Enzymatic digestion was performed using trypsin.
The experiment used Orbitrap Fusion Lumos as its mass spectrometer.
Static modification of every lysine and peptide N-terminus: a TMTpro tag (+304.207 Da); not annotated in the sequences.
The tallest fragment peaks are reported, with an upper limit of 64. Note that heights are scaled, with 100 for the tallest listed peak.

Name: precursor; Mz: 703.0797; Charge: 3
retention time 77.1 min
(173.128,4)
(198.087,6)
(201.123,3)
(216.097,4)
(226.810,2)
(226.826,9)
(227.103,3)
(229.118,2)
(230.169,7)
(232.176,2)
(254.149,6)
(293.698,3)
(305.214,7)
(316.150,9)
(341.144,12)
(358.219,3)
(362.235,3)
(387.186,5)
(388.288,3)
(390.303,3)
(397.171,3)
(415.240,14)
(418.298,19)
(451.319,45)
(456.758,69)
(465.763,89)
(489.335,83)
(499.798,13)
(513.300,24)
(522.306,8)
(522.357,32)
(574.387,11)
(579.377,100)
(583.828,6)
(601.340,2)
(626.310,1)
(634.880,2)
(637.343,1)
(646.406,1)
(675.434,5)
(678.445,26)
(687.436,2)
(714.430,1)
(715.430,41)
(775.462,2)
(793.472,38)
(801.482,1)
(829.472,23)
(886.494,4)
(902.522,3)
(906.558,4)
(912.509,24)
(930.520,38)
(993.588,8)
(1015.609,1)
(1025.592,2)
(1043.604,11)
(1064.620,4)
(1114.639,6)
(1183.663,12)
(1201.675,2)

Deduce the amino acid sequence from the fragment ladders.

With m/z 703.0797 and charge 3+, the precursor has a neutral mass of 2106.217 Da.

y ladder, read from the C-terminal end, beginning with water plus a proton (19.018):
y1 451.319: +432.301 = K(+304.21)
y2 522.357: +71.038 = A
y3 579.377: +57.020 = G
y4 678.445: +99.068 = V
y5 793.472: +115.027 = D
y6 906.558: +113.086 = L/I
y7 993.588: +87.030 = S
y8 1064.620: +71.032 = A
MH+ exceeds the last y ion by 1042.60, corresponding to a gap, left open

b ions read from the N-terminal end; the starting point is a proton (1.007):
b1 418.298: +417.291 = L/I with the terminal +304.21
b2 489.335: +71.037 = A
b4 715.430: +226.095 = perhaps E + P (order unknown)
b5 829.472: +114.042 = N
b6 930.520: +101.048 = T
b7 1043.604: +113.084 = L/I
b8 1114.639: +71.035 = A
b9 1201.675: +87.036 = S

Together the steps give LA[gap 226.095]NTLASLDVGAK, with each open stretch written as its mass. L = Leu or Ile.

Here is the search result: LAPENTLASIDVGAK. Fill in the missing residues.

226.095 = PE (calculated 226.095)
Whole peptide: calculated 2106.218 Da, measured 2106.217.

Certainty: 99%
Annotated peaks:
y3 579.377
b2 489.335
y1 451.319
b4 715.430
y5 793.472
b6 930.520
y2 522.357
y4 678.445
b6-H2O 912.509
b5 829.472
b1 418.298
PEN internal 341.144
b9-H2O 1183.663
b7 1043.604
SID internal 316.150
y7 993.588
tag ion 305.214
NT-H2O internal 198.087
b8 1114.639
ASID internal 387.186
y6 906.558
NT internal 216.097
SI-CO internal 173.128
y8 1064.620
SI internal 201.123
a1 390.303
a6 902.522
PE internal 227.103
ID internal 229.118
b7-H2O 1025.592
a4 687.436
y5-H2O 775.462
b9 1201.675
PENTLA internal 626.310
a7 1015.609
a5 801.482